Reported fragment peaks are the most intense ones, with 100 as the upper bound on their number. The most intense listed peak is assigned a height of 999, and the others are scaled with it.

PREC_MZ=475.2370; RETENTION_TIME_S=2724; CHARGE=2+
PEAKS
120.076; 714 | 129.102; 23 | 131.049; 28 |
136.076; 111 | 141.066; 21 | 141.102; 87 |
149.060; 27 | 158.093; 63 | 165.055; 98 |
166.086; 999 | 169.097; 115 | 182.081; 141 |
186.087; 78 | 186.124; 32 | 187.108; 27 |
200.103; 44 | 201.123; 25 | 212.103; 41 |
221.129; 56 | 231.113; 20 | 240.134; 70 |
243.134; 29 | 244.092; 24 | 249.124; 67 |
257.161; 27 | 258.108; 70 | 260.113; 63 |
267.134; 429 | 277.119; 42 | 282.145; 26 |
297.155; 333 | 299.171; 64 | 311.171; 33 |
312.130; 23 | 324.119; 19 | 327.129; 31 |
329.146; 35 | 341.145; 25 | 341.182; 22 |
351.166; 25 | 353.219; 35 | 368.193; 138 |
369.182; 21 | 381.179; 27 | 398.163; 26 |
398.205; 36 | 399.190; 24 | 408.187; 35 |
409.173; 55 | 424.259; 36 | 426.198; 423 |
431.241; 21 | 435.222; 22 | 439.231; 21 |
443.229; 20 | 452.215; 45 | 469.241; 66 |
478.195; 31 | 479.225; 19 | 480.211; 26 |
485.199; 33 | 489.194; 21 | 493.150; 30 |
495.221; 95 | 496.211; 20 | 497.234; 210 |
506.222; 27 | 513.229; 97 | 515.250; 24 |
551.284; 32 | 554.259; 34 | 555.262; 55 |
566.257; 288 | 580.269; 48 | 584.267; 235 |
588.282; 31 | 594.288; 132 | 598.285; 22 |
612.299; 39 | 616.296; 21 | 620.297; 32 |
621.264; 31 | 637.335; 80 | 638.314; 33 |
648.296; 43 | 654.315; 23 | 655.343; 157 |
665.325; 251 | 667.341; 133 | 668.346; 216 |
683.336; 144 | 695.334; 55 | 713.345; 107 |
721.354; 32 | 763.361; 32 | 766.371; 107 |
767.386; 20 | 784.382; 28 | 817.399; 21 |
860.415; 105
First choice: APAQESVTF (very high, 99%)
Elemental formula: C42H64N10O15 | Matched intensity: 56% | Species: Homo sapiens
Explained peaks: 141.102 is a2; 166.086 is y1; 169.097 is b2; 187.108 is int(SV); 200.103 is int(AQ); 201.123 is int(VT); 240.134 is b3; 249.124 is y2-H2O; 258.108 is int(QE); 267.134 is y2; 297.155 is int(PAQ); 329.146 is int(AQE); 351.166 is b4-NH3; 368.193 is b4; 426.198 is int(PAQE); 435.222 is y4-H2O; 469.241 is a5; 479.225 is b5-H2O; 480.211 is b5-NH3; 497.234 is b5; 513.229 is int(PAQES); 566.257 is b6-H2O; 584.267 is b6; 612.299 is int(PAQESV); 655.343 is a7; 665.325 is b7-H2O; 683.336 is b7; 763.361 is y7-H2O; 766.371 is b8-H2O; 784.382 is b8; 860.415 is y8-H2O

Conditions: The analysed material came from Homo sapiens. Experimental condition: strain: C1R.B*35:01; material: B-lymphoblastoid cells; genotype: transfected with HLA-B*35:01; treatment: uninfected; extract: HLA class I peptides immunopurified with W6/32 antibody; fraction: pool 4. Digestion protocol: none (no protease). MS/MS acquired on Q Exactive.